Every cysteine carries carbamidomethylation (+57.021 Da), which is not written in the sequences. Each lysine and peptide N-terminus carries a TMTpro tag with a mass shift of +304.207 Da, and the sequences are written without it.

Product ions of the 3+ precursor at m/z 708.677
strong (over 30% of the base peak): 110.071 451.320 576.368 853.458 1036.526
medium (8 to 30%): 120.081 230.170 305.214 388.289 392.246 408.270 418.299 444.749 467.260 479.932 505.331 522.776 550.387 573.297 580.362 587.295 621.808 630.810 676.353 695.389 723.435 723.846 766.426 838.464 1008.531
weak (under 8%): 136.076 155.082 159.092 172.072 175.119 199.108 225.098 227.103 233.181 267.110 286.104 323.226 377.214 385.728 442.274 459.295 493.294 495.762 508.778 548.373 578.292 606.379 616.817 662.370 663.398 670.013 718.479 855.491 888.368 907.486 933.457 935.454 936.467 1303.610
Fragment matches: 110.071 = immonium H, 120.081 = immonium F, 225.098 = int. HS, 267.110 = int. EH, 305.214 = cleaved tag, 392.246 = b1, 451.320 = y1, 495.762 = y6++, 505.331 = b2, 548.373 = a3, 576.368 = b3, 580.362 = y2, 587.295 = b8-H3PO4++, 630.810 = b9-H3PO4++, 695.389 = y3, 723.435 = b4, 723.846 = b11-H3PO4++, 766.426 = y4, 838.464 = b5, 853.458 = y5, 907.486 = b6-H3PO4, 1036.526 = b7-H3PO4, 1303.610 = y9-H3PO4
Possible sequences:
1. SLAFDS[Phospho]EHSADEK 0.99
Modified residues: phosphorylation on S6; Calculated monoisotopic mass: 2123.0069 Da; Backbone bonds with an ion: 11 of 12; Protein match: Histone-lysine N-methyltransferase, H3 lysine-36 specific (NSD1, Q96L73); Location: 478-490; Species: Homo sapiens; Residues the ladder does not order: S6-E7

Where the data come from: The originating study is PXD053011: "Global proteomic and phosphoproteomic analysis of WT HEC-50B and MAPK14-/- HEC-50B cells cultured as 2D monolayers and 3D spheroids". Organism of origin: Homo sapiens. Recorded for this sample: strain: HEC-50B; material: cells; time: 12 days culture; extract: phosphopeptides (Fe-NTA enrichment); mixed conditions: wild type and MAPK14 knockout, 2D monolayer and 3D spheroid; fraction: 1. Proteolytic enzyme: trypsin. Note that the data were acquired on Orbitrap Exploris 480 with HCD fragmentation.